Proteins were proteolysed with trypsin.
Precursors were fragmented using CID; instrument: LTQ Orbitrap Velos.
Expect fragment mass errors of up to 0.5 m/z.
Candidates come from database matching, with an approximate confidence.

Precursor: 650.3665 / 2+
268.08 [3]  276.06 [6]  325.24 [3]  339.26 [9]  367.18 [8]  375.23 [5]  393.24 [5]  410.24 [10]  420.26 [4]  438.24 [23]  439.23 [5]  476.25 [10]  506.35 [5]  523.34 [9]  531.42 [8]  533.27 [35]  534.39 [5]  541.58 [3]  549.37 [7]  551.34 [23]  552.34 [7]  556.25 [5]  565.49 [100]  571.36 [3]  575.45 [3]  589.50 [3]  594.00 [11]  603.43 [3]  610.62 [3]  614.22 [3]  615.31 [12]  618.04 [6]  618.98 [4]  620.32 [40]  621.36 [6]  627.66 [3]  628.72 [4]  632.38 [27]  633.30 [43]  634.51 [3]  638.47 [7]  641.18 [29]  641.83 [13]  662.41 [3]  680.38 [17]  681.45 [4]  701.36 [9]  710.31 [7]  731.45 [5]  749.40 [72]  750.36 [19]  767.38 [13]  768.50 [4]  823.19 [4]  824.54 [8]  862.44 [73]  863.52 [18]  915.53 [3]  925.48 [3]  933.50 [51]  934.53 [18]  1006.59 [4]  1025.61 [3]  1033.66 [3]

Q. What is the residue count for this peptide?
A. Residues: 13.

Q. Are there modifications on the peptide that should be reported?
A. No modification to report.

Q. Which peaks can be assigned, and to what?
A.
b3: 268.08
y2: 276.06
a4: 339.26
b4: 367.18
y3: 375.23
a5: 410.24
b5-H2O: 420.26
b5: 438.24
b5 M+1: 439.23
y4: 476.25
a6: 523.34
y5: 533.27
y5 M+1: 534.39
b6: 551.34
b6 M+1: 552.34
y11²⁺: 565.49
y12²⁺: 594.00
y6: 620.32
y6 M+1: 621.36
prec-H2O²⁺: 641.18
b7-H2O: 662.41
b7: 680.38
b7 M+1: 681.45
y7: 749.40
y7 M+1: 750.36
b8: 767.38
b8 M+1: 768.50
b9: 824.54
y8: 862.44
y8 M+1: 863.52
y9-H2O: 915.53
b10: 925.48
y9: 933.50
y9 M+1: 934.53
b11-H2O: 1006.59

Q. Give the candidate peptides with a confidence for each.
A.
1. LGPVALESGTVTR (99%)